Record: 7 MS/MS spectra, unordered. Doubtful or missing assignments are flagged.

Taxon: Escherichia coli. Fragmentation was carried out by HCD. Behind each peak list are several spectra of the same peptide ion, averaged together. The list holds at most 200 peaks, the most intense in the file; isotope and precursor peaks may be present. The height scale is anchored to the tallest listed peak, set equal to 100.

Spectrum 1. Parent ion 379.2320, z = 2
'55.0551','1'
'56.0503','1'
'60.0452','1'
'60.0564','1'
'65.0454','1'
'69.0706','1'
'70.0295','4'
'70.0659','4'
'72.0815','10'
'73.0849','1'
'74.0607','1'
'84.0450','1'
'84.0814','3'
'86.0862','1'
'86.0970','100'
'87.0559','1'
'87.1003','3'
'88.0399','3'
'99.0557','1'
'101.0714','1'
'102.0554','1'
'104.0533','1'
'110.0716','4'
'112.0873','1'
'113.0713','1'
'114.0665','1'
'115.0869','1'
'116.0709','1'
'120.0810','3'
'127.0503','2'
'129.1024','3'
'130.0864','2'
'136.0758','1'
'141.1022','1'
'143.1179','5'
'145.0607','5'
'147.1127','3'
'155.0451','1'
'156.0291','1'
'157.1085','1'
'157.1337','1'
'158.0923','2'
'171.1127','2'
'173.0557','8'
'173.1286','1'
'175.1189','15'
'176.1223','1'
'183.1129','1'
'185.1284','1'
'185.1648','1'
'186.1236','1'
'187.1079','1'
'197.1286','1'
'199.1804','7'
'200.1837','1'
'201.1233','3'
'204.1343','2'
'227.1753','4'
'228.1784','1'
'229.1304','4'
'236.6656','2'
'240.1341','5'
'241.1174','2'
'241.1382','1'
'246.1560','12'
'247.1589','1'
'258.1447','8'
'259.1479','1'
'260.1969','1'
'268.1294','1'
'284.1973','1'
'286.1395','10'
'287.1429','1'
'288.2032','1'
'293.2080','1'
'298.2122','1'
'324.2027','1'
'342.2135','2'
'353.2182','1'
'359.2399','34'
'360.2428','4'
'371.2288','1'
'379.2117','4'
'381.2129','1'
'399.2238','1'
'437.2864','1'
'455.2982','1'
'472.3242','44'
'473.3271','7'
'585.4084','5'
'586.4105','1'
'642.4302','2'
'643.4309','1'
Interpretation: N(deam)GLLLAR
Posterior probability: 99%
Other candidates: nothing close
Chemical formula: C33H60N10O10; Explained intensity: 80%; Residues the ladder does not order: none
Fragment matches: 86.0970 = immonium L/I, 87.1003 = immonium L/I isotope, 88.0399 = a1, 112.0873 = immonium R-NH3, 143.1179 = internal GL-CO, 145.0607 = a2, 155.0451 = b2-H2O, 156.0291 = b2-NH3, 157.1085 = y1-H2O, 157.1337 = internal LA-CO, 158.0923 = y1-NH3, 171.1127 = internal GL, 173.0557 = b2, 175.1189 = y1, 176.1223 = y1 isotope, 185.1284 = internal LA, 199.1804 = internal LL-CO, 200.1837 = internal LL-CO isotope, 227.1753 = internal LL, 228.1784 = internal LL isotope, 229.1304 = y2-NH3, 236.6656 = y4^2+, 246.1560 = y2, 247.1589 = y2 isotope, 258.1447 = a3, 259.1479 = a3 isotope, 268.1294 = b3-H2O, 284.1973 = internal GLL, 286.1395 = b3, 287.1429 = b3 isotope, 293.2080 = y5^2+, 298.2122 = internal LLA, 342.2135 = y3-NH3, 359.2399 = y3, 360.2428 = y3 isotope, 371.2288 = a4, 381.2129 = b4-H2O, 399.2238 = b4, 455.2982 = y4-NH3, 472.3242 = y4, 473.3271 = y4 isotope, 585.4084 = y5, 586.4105 = y5 isotope, 642.4302 = y6, 643.4309 = y6 isotope

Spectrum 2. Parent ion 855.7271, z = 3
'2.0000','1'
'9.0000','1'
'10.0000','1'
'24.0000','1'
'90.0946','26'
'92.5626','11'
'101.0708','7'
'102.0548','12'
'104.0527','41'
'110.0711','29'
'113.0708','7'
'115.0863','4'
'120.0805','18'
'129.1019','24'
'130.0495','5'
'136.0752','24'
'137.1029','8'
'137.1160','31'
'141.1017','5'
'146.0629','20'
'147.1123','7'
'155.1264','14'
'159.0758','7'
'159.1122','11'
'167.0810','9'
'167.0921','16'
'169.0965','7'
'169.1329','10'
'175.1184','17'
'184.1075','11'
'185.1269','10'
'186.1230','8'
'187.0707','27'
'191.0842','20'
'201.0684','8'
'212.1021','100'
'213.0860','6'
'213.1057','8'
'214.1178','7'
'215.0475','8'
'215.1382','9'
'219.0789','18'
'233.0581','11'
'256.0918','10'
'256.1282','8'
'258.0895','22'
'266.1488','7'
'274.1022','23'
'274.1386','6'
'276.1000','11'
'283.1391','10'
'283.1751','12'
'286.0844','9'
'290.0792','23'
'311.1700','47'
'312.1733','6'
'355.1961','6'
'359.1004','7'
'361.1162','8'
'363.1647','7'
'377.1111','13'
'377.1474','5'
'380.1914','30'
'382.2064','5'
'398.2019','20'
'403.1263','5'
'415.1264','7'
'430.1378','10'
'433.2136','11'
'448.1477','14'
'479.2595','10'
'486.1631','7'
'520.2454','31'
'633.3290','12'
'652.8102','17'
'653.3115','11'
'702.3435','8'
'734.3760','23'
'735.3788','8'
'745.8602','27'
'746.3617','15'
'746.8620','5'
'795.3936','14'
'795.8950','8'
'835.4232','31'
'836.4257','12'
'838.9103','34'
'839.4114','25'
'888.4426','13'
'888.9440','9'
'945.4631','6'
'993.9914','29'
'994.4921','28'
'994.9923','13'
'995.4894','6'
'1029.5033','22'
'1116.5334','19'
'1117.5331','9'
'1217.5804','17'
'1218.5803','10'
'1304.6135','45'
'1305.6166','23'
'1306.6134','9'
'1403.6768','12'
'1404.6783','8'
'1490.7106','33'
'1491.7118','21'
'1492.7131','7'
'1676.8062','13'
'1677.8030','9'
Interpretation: MSGECAPNVSVSVSTSHTTISGGGSRG
Posterior probability: 98%
Other candidates: nothing close
Chemical formula: C101H169N33O41S2; Explained intensity: 54%; Residues the ladder does not order: M1-S2, E4-A6, H17-G22, G23-G27
Fragment matches: 102.0548 = immonium E, 104.0527 = immonium M, 110.0711 = immonium H, 191.0842 = a2, 201.0684 = b2-H2O, 219.0789 = b2, 256.0918 = internal SGE-H2O, 256.1282 = internal SVS-H2O, 258.0895 = b3-H2O, 274.1022 = internal SGE, 274.1386 = internal SVS, 276.1000 = b3, 283.1391 = internal APN, 290.0792 = internal GEC, 311.1700 = internal PNV, 312.1733 = internal PNV isotope, 361.1162 = internal GECA, 377.1111 = internal SGEC, 382.2064 = internal APNV, 398.2019 = internal PNVS, 433.2136 = y5, 652.8102 = y14^2+, 653.3115 = y14^2+ isotope, 702.3435 = y15^2+, 745.8602 = y16^2+, 746.3617 = y16^2+ isotope, 746.8620 = y16^2+ 2nd isotope, 795.3936 = y17^2+, 795.8950 = y17^2+ isotope, 838.9103 = y18^2+, 839.4114 = y18^2+ isotope, 888.4426 = y19^2+, 888.9440 = y19^2+ isotope, 945.4631 = y20^2+, 993.9914 = y21^2+, 994.4921 = y21^2+ isotope, 994.9923 = y21^2+ 2nd isotope, 995.4894 = y21^2+ 3rd isotope, 1029.5033 = y11, 1116.5334 = y12, 1117.5331 = y12 isotope, 1217.5804 = y13, 1218.5803 = y13 isotope, 1304.6135 = y14, 1305.6166 = y14 isotope, 1306.6134 = y14 2nd isotope, 1403.6768 = y15, 1404.6783 = y15 isotope, 1490.7106 = y16, 1491.7118 = y16 isotope, 1492.7131 = y16 2nd isotope, 1676.8062 = y18, 1677.8030 = y18 isotope

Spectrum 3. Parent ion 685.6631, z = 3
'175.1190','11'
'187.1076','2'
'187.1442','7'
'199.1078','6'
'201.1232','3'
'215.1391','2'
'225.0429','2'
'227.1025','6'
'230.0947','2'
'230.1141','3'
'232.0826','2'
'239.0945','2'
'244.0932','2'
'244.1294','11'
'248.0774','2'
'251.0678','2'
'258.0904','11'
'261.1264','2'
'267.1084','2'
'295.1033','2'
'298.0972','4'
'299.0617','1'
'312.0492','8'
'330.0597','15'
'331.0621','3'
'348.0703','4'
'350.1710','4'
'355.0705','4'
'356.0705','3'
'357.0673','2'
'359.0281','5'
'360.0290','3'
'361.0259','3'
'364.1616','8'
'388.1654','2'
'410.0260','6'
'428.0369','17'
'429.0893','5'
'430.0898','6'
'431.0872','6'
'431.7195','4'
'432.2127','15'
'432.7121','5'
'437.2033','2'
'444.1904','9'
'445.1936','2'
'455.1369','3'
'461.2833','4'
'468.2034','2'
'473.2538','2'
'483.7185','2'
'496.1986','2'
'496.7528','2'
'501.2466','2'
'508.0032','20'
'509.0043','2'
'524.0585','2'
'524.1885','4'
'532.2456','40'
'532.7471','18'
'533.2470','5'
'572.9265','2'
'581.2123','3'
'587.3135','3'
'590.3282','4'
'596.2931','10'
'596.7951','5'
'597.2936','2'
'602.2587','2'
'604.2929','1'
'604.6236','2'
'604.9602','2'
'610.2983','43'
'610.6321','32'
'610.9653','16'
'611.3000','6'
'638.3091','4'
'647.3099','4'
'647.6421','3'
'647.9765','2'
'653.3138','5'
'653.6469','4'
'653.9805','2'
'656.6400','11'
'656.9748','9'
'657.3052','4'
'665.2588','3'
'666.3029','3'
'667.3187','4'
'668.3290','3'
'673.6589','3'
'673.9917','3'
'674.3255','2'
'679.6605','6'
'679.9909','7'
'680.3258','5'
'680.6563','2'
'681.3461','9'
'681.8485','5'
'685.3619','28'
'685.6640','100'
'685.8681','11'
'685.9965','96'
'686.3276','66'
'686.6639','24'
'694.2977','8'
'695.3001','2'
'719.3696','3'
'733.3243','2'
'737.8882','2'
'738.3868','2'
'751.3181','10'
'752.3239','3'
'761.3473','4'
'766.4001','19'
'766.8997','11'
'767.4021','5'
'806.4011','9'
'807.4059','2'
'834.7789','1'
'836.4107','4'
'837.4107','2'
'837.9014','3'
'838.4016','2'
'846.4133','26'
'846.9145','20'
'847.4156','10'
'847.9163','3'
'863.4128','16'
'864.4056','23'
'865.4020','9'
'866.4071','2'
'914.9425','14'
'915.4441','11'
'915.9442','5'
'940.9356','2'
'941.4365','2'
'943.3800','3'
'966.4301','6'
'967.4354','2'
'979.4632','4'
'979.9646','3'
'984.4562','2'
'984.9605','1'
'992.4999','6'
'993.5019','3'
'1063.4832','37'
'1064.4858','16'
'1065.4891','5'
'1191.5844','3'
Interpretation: PEHC(cam)GIGIKPC(cam)SEEGTKR
Posterior probability: 99%
Other candidates: nothing close
Chemical formula: C84H139N27O29S2; Explained intensity: 72%; Residues the ladder does not order: G15-K17
Fragment matches: 175.1190 = y1, 199.1078 = a2, 227.1025 = b2, 230.0947 = internal PC(cam)-CO, 258.0904 = internal PC(cam), 267.1084 = internal EH, 298.0972 = internal HC(cam), 364.1616 = b3, 388.1654 = internal C(cam)GIG, 461.2833 = y4, 468.2034 = internal HC(cam)GI, 483.7185 = y8^2+, 496.1986 = a4, 496.7528 = b9^2+, 524.1885 = b4, 532.2456 = y9^2+, 532.7471 = y9^2+ isotope, 533.2470 = y9^2+ 2nd isotope, 581.2123 = b5, 590.3282 = y5, 596.2931 = y10^2+, 596.7951 = y10^2+ isotope, 597.2936 = y10^2+ 2nd isotope, 610.2983 = y16^3+, 610.6321 = y16^3+ isotope, 610.9653 = y16^3+ 2nd isotope, 611.3000 = y16^3+ 3rd isotope, 653.3138 = y17^3+, 653.6469 = y17^3+ isotope, 653.9805 = y17^3+ 2nd isotope, 666.3029 = a6, 679.6605 = precursor-H2O^3+, 679.9909 = precursor-H2O^3+ isotope, 680.3258 = precursor-H2O^3+ 2nd isotope, 680.6563 = precursor-H2O^3+ 3rd isotope, 681.3461 = y12^2+, 681.8485 = y12^2+ isotope, 685.6640 = precursor^3+, 685.9965 = precursor^3+ isotope, 686.3276 = precursor^3+ 2nd isotope, 686.6639 = precursor^3+ 3rd isotope, 694.2977 = b6, 695.3001 = b6 isotope, 719.3696 = y6, 737.8882 = y13^2+, 738.3868 = y13^2+ isotope, 751.3181 = b7, 752.3239 = b7 isotope, 766.4001 = y14^2+, 766.8997 = y14^2+ isotope, 767.4021 = y14^2+ 2nd isotope, 806.4011 = y7, 807.4059 = y7 isotope, 836.4107 = a8, 837.4107 = a8 isotope, 837.9014 = y15-NH3^2+, 838.4016 = y15-NH3^2+ isotope, 846.4133 = y15^2+, 846.9145 = y15^2+ isotope, 847.4156 = y15^2+ 2nd isotope, 847.9163 = y15^2+ 3rd isotope, 864.4056 = b8, 865.4020 = b8 isotope, 866.4071 = b8 2nd isotope, 914.9425 = y16^2+, 915.4441 = y16^2+ isotope, 915.9442 = y16^2+ 2nd isotope, 940.9356 = b17^2+, 941.4365 = b17^2+ isotope, 966.4301 = y8, 967.4354 = y8 isotope, 979.4632 = y17^2+, 979.9646 = y17^2+ isotope, 992.4999 = b9, 993.5019 = b9 isotope, 1063.4832 = y9, 1064.4858 = y9 isotope, 1065.4891 = y9 2nd isotope, 1191.5844 = y10

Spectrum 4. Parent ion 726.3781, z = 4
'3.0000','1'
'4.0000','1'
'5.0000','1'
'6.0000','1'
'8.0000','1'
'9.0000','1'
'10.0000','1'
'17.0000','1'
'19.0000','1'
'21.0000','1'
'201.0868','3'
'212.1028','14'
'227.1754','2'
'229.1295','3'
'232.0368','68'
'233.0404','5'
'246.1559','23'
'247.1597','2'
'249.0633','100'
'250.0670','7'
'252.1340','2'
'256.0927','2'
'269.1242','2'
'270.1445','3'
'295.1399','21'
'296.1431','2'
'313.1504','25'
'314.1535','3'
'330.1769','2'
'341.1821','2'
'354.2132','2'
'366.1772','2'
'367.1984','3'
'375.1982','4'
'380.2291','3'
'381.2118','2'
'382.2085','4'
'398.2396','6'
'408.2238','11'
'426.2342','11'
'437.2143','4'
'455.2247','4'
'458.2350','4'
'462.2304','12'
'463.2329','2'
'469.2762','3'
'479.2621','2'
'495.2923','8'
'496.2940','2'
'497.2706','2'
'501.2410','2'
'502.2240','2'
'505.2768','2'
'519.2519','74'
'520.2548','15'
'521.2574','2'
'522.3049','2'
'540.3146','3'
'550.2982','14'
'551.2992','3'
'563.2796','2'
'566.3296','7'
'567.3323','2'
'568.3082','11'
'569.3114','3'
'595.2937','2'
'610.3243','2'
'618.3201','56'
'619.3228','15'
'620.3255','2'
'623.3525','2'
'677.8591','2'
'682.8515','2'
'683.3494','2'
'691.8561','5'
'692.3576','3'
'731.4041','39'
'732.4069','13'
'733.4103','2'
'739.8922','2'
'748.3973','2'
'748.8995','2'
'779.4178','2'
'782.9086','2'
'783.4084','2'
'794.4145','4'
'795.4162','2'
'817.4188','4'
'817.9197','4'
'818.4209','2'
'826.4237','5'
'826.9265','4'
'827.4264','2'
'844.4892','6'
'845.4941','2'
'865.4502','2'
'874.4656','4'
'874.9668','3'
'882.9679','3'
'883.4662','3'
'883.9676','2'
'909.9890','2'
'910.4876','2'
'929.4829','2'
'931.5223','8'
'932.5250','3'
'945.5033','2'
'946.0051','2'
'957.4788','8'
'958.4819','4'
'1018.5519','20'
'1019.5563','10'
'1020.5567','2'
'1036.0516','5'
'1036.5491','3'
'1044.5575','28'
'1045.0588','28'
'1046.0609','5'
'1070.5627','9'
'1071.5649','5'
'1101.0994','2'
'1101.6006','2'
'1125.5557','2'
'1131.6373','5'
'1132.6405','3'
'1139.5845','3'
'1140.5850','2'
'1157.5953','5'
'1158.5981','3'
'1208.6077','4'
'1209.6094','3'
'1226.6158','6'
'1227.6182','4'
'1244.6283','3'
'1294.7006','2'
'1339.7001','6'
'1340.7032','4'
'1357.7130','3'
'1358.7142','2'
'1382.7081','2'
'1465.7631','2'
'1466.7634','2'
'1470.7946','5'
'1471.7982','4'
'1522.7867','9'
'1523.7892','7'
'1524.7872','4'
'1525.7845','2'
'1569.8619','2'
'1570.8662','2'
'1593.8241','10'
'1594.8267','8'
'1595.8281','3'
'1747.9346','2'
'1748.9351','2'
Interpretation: N(deam)RAAPN(deam)TIPTAAKAGGN(deam)YLSSLLVGSEAR
Posterior probability: 70%
Other candidates: N(deam)R(cit)AAPN(deam)TIPTAAKAGGNYLSSLLVGSEAR - 15%
The site of the modification is ambiguous.
Fragment matches, taking the likeliest candidate: 229.1295 = y2-NH3, 246.1559 = y2, 247.1597 = y2 isotope, 252.1340 = internal PTA-H2O, 270.1445 = internal PTA, 341.1821 = internal PTAA, 375.1982 = y3, 462.2304 = y4, 463.2329 = y4 isotope, 469.2762 = internal PTAAK, 501.2410 = y5-H2O, 502.2240 = y5-NH3, 519.2519 = y5, 520.2548 = y5 isotope, 521.2574 = y5 2nd isotope, 540.3146 = internal PTAAKA, 618.3201 = y6, 619.3228 = y6 isotope, 620.3255 = y6 2nd isotope, 731.4041 = y7, 732.4069 = y7 isotope, 733.4103 = y7 2nd isotope, 844.4892 = y8, 845.4941 = y8 isotope, 931.5223 = y9, 932.5250 = y9 isotope, 1018.5519 = y10, 1019.5563 = y10 isotope, 1020.5567 = y10 2nd isotope, 1131.6373 = y11, 1132.6405 = y11 isotope, 1294.7006 = y12

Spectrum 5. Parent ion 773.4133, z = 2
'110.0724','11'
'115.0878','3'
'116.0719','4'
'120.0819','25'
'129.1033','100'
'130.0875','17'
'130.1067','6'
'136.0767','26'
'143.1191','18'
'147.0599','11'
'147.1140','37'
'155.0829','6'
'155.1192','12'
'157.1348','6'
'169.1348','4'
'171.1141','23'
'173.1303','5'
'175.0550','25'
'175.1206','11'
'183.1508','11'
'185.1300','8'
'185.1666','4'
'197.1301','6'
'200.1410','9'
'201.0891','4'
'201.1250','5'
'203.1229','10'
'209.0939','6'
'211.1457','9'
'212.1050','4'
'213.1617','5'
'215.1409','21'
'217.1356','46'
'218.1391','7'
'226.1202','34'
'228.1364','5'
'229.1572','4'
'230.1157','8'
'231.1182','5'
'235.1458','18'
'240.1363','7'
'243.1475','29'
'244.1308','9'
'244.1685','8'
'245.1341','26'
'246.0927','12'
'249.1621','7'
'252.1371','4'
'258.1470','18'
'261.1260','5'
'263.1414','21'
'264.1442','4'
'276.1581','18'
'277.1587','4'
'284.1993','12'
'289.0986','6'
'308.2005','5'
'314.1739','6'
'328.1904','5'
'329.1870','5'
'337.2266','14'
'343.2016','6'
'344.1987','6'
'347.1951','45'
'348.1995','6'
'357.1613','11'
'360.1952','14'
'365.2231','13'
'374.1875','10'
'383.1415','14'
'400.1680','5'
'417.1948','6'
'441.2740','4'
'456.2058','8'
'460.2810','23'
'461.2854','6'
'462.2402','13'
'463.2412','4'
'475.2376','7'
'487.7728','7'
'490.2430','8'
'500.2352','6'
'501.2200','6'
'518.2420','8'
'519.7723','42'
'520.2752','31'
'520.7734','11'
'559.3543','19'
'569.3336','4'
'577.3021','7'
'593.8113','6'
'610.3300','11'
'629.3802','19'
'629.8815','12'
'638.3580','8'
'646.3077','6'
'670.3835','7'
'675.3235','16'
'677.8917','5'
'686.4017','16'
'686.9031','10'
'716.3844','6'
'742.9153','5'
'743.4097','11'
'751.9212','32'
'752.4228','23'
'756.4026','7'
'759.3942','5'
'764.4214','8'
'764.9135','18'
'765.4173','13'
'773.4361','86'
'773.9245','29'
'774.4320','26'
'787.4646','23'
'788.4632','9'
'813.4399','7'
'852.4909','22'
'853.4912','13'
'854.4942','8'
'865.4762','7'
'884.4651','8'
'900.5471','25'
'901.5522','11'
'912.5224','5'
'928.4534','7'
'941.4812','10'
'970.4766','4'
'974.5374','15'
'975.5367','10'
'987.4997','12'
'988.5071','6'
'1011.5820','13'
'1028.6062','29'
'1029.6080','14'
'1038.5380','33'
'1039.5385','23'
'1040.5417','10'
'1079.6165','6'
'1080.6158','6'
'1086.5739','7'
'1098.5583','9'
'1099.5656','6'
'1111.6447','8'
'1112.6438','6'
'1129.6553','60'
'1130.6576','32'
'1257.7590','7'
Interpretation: (ac)-MN(deam)KTQLIDVIAEK
Posterior probability: 99%
Other candidates: nothing close
Chemical formula: C67H116N16O23S; Explained intensity: 35%; Residues the ladder does not order: M1-N2, I7-D8
Fragment matches: 129.1033 = y1-H2O, 130.0875 = y1-NH3, 130.1067 = y1-H2O isotope, 147.1140 = y1, 258.1470 = y2-H2O, 276.1581 = y2, 277.1587 = y2 isotope, 284.1993 = internal VIA, 314.1739 = internal IAE, 328.1904 = internal IDV, 329.1870 = y3-H2O, 343.2016 = internal TQL, 347.1951 = y3, 348.1995 = y3 isotope, 417.1948 = b3, 441.2740 = internal LIDV, 460.2810 = y4, 461.2854 = y4 isotope, 490.2430 = a4, 518.2420 = b4, 559.3543 = y5, 629.3802 = y11^2+, 629.8815 = y11^2+ isotope, 646.3077 = b5, 677.8917 = y12-H2O^2+, 759.3942 = b6, 764.4214 = precursor-H2O^2+, 764.9135 = precursor-NH3^2+, 765.4173 = precursor-NH3^2+ isotope, 787.4646 = y7, 788.4632 = y7 isotope, 900.5471 = y8, 901.5522 = y8 isotope, 970.4766 = b8-NH3, 987.4997 = b8, 988.5071 = b8 isotope, 1011.5820 = y9-NH3, 1028.6062 = y9, 1029.6080 = y9 isotope, 1086.5739 = b9, 1111.6447 = y10-H2O, 1112.6438 = y10-H2O isotope, 1129.6553 = y10, 1130.6576 = y10 isotope, 1257.7590 = y11

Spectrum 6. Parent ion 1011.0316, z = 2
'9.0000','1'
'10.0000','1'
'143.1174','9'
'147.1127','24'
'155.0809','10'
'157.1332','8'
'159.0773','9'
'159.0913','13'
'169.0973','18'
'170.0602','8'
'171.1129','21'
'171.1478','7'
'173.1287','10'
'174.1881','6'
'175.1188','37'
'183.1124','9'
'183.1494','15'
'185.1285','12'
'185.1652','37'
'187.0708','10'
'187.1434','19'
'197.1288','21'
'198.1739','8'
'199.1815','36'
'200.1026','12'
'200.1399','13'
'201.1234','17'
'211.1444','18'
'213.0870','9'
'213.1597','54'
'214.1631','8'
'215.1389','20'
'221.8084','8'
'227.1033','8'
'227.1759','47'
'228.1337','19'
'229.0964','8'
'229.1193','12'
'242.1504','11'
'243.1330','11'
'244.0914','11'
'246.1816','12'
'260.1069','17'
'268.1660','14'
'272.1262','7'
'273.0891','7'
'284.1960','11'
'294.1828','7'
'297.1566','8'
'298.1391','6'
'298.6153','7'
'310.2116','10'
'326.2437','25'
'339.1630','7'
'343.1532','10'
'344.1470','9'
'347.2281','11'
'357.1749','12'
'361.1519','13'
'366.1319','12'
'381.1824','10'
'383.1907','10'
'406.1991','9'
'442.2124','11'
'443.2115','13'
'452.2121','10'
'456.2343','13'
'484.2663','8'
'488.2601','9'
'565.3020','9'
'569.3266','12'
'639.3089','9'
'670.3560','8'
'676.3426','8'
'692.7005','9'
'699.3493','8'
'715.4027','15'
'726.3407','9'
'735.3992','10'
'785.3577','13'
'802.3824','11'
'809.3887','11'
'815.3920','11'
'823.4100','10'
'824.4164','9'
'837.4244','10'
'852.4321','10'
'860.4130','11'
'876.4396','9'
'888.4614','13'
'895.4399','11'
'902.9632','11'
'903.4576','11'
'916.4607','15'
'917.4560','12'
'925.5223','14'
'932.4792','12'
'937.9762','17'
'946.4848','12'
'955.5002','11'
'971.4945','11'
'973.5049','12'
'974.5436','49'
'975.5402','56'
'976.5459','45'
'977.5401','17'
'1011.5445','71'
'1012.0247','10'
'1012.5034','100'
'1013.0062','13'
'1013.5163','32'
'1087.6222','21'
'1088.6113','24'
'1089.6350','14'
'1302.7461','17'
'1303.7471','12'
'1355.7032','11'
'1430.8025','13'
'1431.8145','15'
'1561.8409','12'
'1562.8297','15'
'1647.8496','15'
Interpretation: MQTVMQTLLPYLN(deam)QALR
Posterior probability: 99%
Other candidates: nothing close
Chemical formula: C89H149N23O26S2; Explained intensity: 18%; Residues the ladder does not order: M1-Q2, T7-L8, P10-Y11, L12-L16
Fragment matches: 175.1188 = y1, 260.1069 = b2, 361.1519 = b3, 442.2124 = b4-H2O, 488.2601 = y8^2+, 715.4027 = y6, 975.5402 = y8, 976.5459 = y8 isotope, 977.5401 = y8 2nd isotope, 1088.6113 = y9, 1302.7461 = y11, 1303.7471 = y11 isotope, 1430.8025 = y12, 1431.8145 = y12 isotope, 1561.8409 = y13, 1562.8297 = y13 isotope

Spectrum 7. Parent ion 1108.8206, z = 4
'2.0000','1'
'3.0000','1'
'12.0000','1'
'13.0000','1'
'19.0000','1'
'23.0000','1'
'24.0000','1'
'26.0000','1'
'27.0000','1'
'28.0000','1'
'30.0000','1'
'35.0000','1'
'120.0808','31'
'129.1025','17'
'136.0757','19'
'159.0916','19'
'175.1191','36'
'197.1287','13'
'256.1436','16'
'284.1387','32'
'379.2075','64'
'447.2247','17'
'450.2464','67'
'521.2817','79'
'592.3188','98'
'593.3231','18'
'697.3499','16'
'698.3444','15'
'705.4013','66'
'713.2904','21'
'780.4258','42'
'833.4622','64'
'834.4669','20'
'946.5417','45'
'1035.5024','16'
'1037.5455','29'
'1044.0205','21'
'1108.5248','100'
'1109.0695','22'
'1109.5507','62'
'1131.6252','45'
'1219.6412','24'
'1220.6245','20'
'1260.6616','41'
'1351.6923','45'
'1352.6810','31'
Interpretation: MTITPATHAISINPATGEQLSVLPWAGADDIENALQLAAAGFR
Posterior probability: 90%
Other candidates: nothing close
Chemical formula: C196H311N53O62S; Explained intensity: 72%; Residues the ladder does not order: M1-T4, P5-I10, S11-N13, P14-I31, N33-A34, G41-F42
Fragment matches: 120.0808 = immonium F, 159.0916 = immonium W, 175.1191 = y1, 256.1436 = internal PW-CO, 284.1387 = internal PW, 379.2075 = y3, 447.2247 = b4, 450.2464 = y4, 521.2817 = y5, 592.3188 = y6, 593.3231 = y6 isotope, 698.3444 = b7-H2O, 705.4013 = y7, 833.4622 = y8, 834.4669 = y8 isotope, 946.5417 = y9, 1037.5455 = b10, 1131.6252 = y11, 1219.6412 = b12-H2O, 1220.6245 = b12-H2O isotope, 1260.6616 = y12, 1351.6923 = b13, 1352.6810 = b13 isotope